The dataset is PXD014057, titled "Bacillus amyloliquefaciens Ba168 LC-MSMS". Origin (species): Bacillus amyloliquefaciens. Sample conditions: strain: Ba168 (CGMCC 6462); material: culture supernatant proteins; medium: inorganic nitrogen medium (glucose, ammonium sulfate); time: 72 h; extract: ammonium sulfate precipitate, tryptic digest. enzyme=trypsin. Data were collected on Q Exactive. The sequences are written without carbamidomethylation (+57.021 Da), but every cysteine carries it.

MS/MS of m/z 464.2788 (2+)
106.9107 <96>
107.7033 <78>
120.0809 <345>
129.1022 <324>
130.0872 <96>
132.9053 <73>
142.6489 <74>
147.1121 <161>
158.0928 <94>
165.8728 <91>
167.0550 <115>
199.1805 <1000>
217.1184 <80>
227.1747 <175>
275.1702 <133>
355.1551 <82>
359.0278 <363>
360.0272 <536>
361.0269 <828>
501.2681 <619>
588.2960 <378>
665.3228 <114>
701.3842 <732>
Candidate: IILSPEGAK, probability 99%
Theoretical neutral mass: 926.5437 Da | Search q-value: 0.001 | Precursor neutral mass: 926.543 Da
Ions assigned:
a2 199.18
y7 701.38
y5 501.27
y6 588.30
y1-H2O 129.10
b2 227.17
y1 147.11
y3 275.17
y1-NH3 130.09